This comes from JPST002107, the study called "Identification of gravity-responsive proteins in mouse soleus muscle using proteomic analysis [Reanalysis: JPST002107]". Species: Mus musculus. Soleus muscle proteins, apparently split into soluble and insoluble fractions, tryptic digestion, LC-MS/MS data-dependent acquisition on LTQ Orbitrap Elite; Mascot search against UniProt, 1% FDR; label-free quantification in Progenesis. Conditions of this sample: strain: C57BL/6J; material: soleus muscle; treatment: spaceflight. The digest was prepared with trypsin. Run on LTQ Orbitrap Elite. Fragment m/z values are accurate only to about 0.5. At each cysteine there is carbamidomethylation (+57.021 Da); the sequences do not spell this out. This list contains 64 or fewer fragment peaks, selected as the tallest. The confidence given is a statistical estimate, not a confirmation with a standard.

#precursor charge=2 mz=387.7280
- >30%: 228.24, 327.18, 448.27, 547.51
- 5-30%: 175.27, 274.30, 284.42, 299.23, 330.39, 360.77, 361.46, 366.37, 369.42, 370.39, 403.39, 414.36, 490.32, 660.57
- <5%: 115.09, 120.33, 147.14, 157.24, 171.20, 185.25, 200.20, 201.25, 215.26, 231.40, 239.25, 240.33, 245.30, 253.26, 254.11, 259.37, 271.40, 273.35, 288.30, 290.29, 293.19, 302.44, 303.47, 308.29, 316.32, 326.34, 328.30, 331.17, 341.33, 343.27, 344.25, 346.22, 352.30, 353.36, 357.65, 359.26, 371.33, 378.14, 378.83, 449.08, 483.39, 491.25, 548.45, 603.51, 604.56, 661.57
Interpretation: NIVSSVR (confident, 99%)
Calculated monoisotopic mass: 773.4396 Da | Mass error: +2.4 ppm | Intensity explained: 68% | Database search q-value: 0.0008 | Protein match: Immunoglobulin superfamily member 10 (Igsf10, Q3V1M1) | Protein positions: 1877-1883 | Species: Mus musculus | Observed mass: 773.441 Da | Order not fixed by the main ion series: none
Peak identities: {"175.27": "y(1)", "274.30": "y(2)", "361.46": "y(3)", "448.27": "y(4)", "547.51": "y(5)", "660.57": "y(6)", "228.24": "b(2)", "327.18": "b(3)", "414.36": "b(4)", "157.24": "y(1)-H2O", "344.25": "y(3)-NH3", "483.39": "b(5)-H2O", "200.20": "a(2)", "299.23": "a(3)", "449.08": "y(4) 13C", "548.45": "y(5) 13C", "661.57": "y(6) 13C"}